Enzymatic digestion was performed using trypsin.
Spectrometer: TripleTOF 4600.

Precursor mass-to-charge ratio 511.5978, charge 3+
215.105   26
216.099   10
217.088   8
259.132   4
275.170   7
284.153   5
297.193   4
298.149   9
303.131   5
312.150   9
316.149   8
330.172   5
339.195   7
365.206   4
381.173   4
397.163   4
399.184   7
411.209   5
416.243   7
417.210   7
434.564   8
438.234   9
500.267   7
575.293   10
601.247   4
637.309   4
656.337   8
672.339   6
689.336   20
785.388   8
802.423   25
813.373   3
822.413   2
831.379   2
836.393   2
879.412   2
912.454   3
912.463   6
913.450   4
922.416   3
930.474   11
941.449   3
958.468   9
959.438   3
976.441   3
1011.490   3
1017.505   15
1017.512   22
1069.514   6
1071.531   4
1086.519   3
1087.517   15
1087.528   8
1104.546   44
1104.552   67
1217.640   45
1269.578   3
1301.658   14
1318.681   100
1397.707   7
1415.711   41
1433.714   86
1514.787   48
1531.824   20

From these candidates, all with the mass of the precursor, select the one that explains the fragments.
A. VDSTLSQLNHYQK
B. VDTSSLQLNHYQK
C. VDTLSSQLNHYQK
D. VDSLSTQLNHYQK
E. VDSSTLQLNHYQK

It's C: VDTLSSQLNHYQK. b and y ions that find a matching peak: 11 for A, 12 for B, 14 for C, 10 for D and 10 for E.

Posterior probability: 0.99
Annotated peaks: 275.170: y2 | 438.234: y3 | 575.293: y4 | 689.336: y5 | 802.423: y6 | 930.474: y7 | 1017.512: y8 | 1104.546: y9 | 1217.640: y10 | 1318.681: y11 | 1433.714: y12 | 215.105: b2 | 316.149: b3 | 958.468: b9 | 785.388: y6-NH3 | 913.450: y7-NH3 | 1086.519: y9-H2O | 1087.517: y9-NH3 | 1301.658: y11-NH3 | 1415.711: y12-H2O | 941.449: b9-NH3 | 216.099: SQ internal | 303.131: SSQ internal